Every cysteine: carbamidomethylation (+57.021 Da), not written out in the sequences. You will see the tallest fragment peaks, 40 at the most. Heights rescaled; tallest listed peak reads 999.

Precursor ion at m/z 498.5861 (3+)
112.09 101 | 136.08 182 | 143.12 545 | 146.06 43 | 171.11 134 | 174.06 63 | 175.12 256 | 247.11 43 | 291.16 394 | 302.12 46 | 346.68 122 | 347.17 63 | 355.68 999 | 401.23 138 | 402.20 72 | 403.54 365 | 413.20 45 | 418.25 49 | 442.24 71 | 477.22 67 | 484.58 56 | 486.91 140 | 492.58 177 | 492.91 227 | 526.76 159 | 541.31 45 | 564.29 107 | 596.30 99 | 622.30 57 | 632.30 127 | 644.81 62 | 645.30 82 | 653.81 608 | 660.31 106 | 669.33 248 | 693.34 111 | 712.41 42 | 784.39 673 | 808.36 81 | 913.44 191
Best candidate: GLDRVQDEYSRR - firm, 99%
Modifications: none
Chemical formula: C61H100N22O22
Theoretical neutral mass: 1492.7383 Da
Precursor error: -1.2 ppm
Order not fixed by the main ion series: G1-L2, S10-R11
Ions assigned: 355.68 is y5++, 784.39 is b7, 653.81 is y10-NH3++, 143.12 is a2, 291.16 is y4++, 403.54 is y9+++, 175.12 is y1, 492.91 is precursor-NH3+++, 913.44 is b8, 136.08 is imm(Y), 492.58 is precursor-H2O+++, 526.76 is y8++, 401.23 is y3-NH3, 171.11 is b2, 346.68 is y5-H2O++, 693.34 is y5-NH3, 564.29 is y4-NH3, 660.31 is b11++, 112.09 is imm(R-NH3), 596.30 is y9-NH3++, 808.36 is y6-NH3, 442.24 is b4, 477.22 is y7++, 347.17 is y5-NH3++, 418.25 is y3, 541.31 is b5, 413.20 is y6++

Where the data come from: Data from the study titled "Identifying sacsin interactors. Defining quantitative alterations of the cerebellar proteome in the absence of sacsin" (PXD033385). Species listed for the study: Homo sapiens and Mus musculus. Experimental condition: strain: C57BL/6; material: cerebellum; genotype: wild type; extract: whole tissue lysate (8 M urea); method: Orbitrap Exploris 480. The protein sample was treated with trypsin for digestion. MS2 fragmentation method: HCD.